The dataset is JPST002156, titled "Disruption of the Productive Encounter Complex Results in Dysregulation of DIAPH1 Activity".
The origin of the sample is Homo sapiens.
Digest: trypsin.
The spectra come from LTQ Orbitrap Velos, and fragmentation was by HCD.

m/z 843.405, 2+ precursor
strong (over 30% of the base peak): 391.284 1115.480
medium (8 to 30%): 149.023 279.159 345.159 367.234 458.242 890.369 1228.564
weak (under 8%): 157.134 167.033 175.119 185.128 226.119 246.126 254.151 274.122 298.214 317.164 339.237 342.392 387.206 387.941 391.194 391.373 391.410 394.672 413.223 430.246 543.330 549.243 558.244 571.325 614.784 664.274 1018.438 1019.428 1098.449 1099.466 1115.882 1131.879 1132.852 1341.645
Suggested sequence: ALC(cam)ILPQPEDMNER
How sure: 0.99
Modified residues: carbamidomethylation on C3; Calculated monoisotopic mass: 1684.7913 Da; Cleavages seen: 9 of 13; Source protein: Protein diaphanous homolog 1 (DIAPH1, O60610); Taxon: Homo sapiens; Observed mass: 1684.795 Da
Peaks accounted for:
1115.48 → y9
345.16 → b3
1228.56 → y10
890.37 → y7
458.24 → b4
274.12 → internal LC(cam)
246.13 → internal LC(cam)-CO
1341.65 → y11
387.21 → internal LC(cam)I
226.12 → internal PQ
430.25 → a4
549.24 → y4
185.13 → b2
558.24 → y9^2+
1018.44 → y8
543.33 → a5
157.13 → a2
1098.45 → y9-NH3
571.33 → b5
317.16 → a3
664.27 → y5
614.78 → y10^2+
175.12 → y1